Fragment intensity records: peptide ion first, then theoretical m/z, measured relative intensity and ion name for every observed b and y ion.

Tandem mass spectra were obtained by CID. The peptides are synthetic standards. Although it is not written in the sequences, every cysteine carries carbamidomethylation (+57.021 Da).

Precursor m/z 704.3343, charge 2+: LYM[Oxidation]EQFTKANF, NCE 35
277.15;8 b2+
280.13;14 y2+
351.17;8 y3+
364.19;1 y6++
424.19;11 b3+
428.22;1 y7++
479.26;24 y4+
492.74;1 y8++
529.25;7 b8++
553.23;10 b4+
564.77;18 b9++
566.26;21 y9++
580.31;28 y5+
621.79;100 b10++
647.79;5 y10++
681.29;20 b5+
727.38;27 y6+
828.36;24 b6+
855.44;9 y7+
929.41;28 b7+
984.48;18 y8+
1057.50;26 b8+
1128.54;44 b9+
1131.51;12 y9+
1242.58;4 b10+
1294.58;1 y10+

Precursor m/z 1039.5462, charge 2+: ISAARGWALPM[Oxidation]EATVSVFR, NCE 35
322.19;2 y2+
421.26;5 y3+
499.30;21 b5+
508.29;11 y4+
512.29;2 b10++
528.26;5 y9++
556.32;12 b6+
576.79;5 y10++
585.81;2 b11++
607.36;13 y5+
633.33;6 y11++
708.40;13 y6+
736.37;3 b14++
742.40;13 b7+
779.44;88 y7+
785.91;13 b15++
790.40;7 y14++
813.44;26 b8+
829.42;4 b16++
868.45;12 y15++
903.97;100 y16++
908.48;31 y8+
926.52;87 b9+
939.49;16 y17++
952.49;16 b18++
1023.57;28 b10+
1055.52;2 y9+
1152.57;49 y10+
1170.61;9 b11+
1265.66;13 y11+
1299.65;49 b12+
1336.69;22 y12+
1370.69;10 b13+
1471.74;5 b14+
1522.77;12 y13+
1570.80;12 b15+
1579.79;33 y14+
1657.84;4 b16+
1735.89;2 y15+
1756.91;7 b17+
1806.93;2 y16+
1877.97;1 y17+
1903.97;30 b18+

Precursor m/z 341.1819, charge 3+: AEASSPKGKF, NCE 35
166.09;1 y1+
201.09;15 b2+
240.15;1 y4++
272.12;1 b3+
288.68;1 y5++
294.18;1 y2+
332.19;1 y6++
336.17;1 b7++
351.20;1 y3+
359.16;1 b4+
364.68;1 b8++
375.71;3 y7++
411.23;100 y8++
446.19;1 b5+
475.75;9 y9++
479.30;1 y4+
576.35;1 y5+
663.38;1 y6+
750.41;1 y7+
821.45;1 y8+

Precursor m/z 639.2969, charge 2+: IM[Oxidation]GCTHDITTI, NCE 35
233.15;27 y2+
261.13;10 b2+
318.15;3 b3+
334.20;16 y3+
350.19;1 y6++
416.16;4 b7++
447.28;4 y4+
472.70;11 b8++
478.18;8 b4+
509.24;8 y9++
523.23;32 b9++
562.31;1 y5+
573.75;100 b10++
579.23;5 b5+
582.75;40 y10++
699.37;4 y6+
716.29;6 b6+
800.41;7 y7+
831.31;13 b7+
944.40;74 b8+
960.45;2 y8+
1017.47;35 y9+
1045.44;68 b9+
1146.49;5 b10+
1164.50;3 y10+

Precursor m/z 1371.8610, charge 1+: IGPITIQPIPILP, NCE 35
381.25;1 b4+
439.29;3 y4+
482.30;2 b5+
552.38;1 y5+
595.38;3 b6+
649.43;8 y6+
723.44;14 b7+
777.49;11 y7+
820.49;10 b8+
890.57;1 y8+
933.58;65 b9+
991.62;1 y9+
1030.63;7 b10+
1104.70;1 y10+
1143.71;35 b11+
1201.76;5 y11+
1256.80;100 b12+
1258.78;2 y12+

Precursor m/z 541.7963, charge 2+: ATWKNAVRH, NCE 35
156.08;12 y1+
173.09;2 b2+
298.67;4 y5++
301.16;1 b5++
312.18;21 y2+
359.17;2 b3+
362.71;8 y6++
411.25;14 y3+
455.75;77 y7++
464.26;100 b8++
482.28;23 y4+
487.27;7 b4+
506.28;18 y8++
596.33;79 y5+
601.31;6 b5+
672.35;5 b6+
724.42;23 y6+
771.41;7 b7+
910.50;10 y7+
927.52;65 b8+

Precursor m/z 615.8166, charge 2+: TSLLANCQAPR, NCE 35
175.12;2 y1+
189.09;1 b2+
272.17;52 y2+
302.17;15 b3+
316.15;1 y5++
343.21;28 y3+
373.17;4 y6++
408.69;2 y7++
415.26;18 b4+
465.23;10 y8++
471.27;15 y4+
486.29;16 b5+
521.78;50 y9++
565.29;5 y10++
600.34;6 b6+
631.30;28 y5+
745.34;77 y6+
760.37;5 b7+
816.38;100 y7+
888.42;11 b8+
929.46;33 y8+
959.46;32 b9+
1042.55;3 y9+
1056.51;2 b10+
1129.58;1 y10+

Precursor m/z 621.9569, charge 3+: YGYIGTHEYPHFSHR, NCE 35
175.12;2 y1+
200.11;1 y3++
221.09;6 b2+
273.64;3 y4++
312.18;2 y2+
342.17;19 y5++
384.16;43 b3+
390.70;16 y6++
396.69;3 b7++
399.21;16 y3+
461.21;2 b8++
472.23;24 y7++
497.24;11 b4+
536.75;7 y8++
542.74;14 b9++
546.28;26 y4+
591.27;12 b10++
605.28;35 y9++
655.80;23 y10++
659.80;12 b11++
683.34;8 y5+
684.32;100 y11++
733.33;6 b12++
740.86;89 y12++
776.85;2 b13++
780.39;18 y6+
792.37;4 b7+
822.39;39 y13++
845.38;7 b14++
850.90;33 y14++
921.41;12 b8+
943.45;7 y7+
1072.50;4 y8+
1084.47;8 b9+
1209.55;1 y9+
1318.59;1 b11+

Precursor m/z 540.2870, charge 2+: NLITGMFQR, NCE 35
175.12;82 y1+
228.13;37 b2+
303.18;24 y2+
319.66;5 y5++
341.22;82 b3+
370.18;14 y6++
426.72;32 y7++
442.27;41 b4+
450.25;87 y3+
483.27;99 y8++
499.29;8 b5+
581.29;26 y4+
630.33;43 b6+
638.31;47 y5+
739.36;100 y6+
777.40;9 b7+
852.44;69 y7+
905.45;56 b8+
965.52;13 y8+

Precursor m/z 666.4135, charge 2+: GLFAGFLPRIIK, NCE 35
260.20;3 y2+
318.18;18 b3+
370.26;1 y6++
373.28;4 y3+
389.22;7 b4+
443.80;1 y7++
446.24;9 b5+
472.31;11 y8++
480.28;9 b9++
507.83;35 y9++
529.38;3 y4+
536.82;6 b10++
581.36;73 y10++
593.31;18 b6+
593.36;18 b11++
626.43;100 y5+
637.90;4 y11++
706.39;11 b7+
739.52;44 y6+
803.45;1 b8+
886.59;31 y7+
943.61;81 y8+
959.55;5 b9+
1014.65;29 y9+
1072.63;16 b10+
1161.71;5 y10+
1185.71;27 b11+

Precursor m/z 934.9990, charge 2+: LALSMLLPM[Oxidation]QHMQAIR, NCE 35
288.20;1 y2+
298.21;1 b3+
359.24;1 y3+
385.24;3 b4+
487.30;3 y4+
515.75;2 y8++
516.29;5 b5+
564.28;4 y9++
618.34;1 y5+
620.82;4 y10++
626.33;2 b11++
629.37;16 b6+
677.36;4 y11++
742.45;13 b7+
742.88;13 y12++
755.40;2 y6+
786.40;5 y13++
791.40;1 b14++
839.51;2 b8+
842.94;6 y14++
878.46;8 y15++
883.46;3 y7+
986.54;2 b9+
1030.49;2 y8+
1127.54;100 y9+
1240.63;20 y10+
1251.66;1 b11+
1353.71;5 y11+
1382.70;2 b12+
1484.75;1 y12+
1510.76;1 b13+
1571.79;1 y13+
1581.80;1 b14+
1694.88;4 b15+

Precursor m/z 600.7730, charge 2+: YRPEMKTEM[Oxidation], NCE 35
295.10;5 y2+
320.17;52 b2+
339.16;1 b5++
392.66;1 y6++
396.14;11 y3+
403.20;3 b6++
417.22;2 b3+
441.19;3 y7++
453.73;14 b7++
518.25;62 b8++
524.24;12 y4+
546.27;51 b4+
655.28;25 y5+
677.31;32 b5+
784.32;1 y6+
805.40;100 b6+
881.37;66 y7+
906.45;14 b7+
1035.49;29 b8+
1037.48;1 y8+

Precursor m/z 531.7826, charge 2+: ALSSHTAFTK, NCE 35
185.13;9 b2+
248.16;6 y2+
272.16;3 b3+
284.16;1 y5++
299.15;1 b6++
334.67;1 b7++
352.69;15 y6++
359.19;1 b4+
395.23;8 y3+
396.21;9 y7++
408.21;1 b8++
439.72;100 y8++
458.73;1 b9++
466.27;9 y4+
496.25;23 b5+
496.26;23 y9++
567.31;19 y5+
597.30;4 b6+
668.34;5 b7+
704.37;18 y6+
791.40;17 y7+
815.40;8 b8+
878.44;58 y8+
916.45;7 b9+
991.52;1 y9+

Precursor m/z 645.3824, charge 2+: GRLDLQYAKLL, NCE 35
214.13;1 b2+
245.19;3 y2+
278.17;1 b5++
304.19;1 y5++
327.21;1 b3+
342.20;1 b6++
368.22;1 y6++
373.28;4 y3+
423.73;2 b7++
424.77;1 y7++
442.24;10 b4+
444.32;2 y4+
459.25;2 b8++
482.28;1 y8++
523.29;6 b9++
538.82;1 y9++
555.32;3 b5+
579.84;100 b10++
607.38;2 y5+
683.38;10 b6+
735.44;1 y6+
846.45;12 b7+
848.52;5 y7+
917.48;44 b8+
963.55;1 y8+
1045.58;18 b9+
1076.64;1 y9+
1158.66;1 b10+
1232.74;1 y10+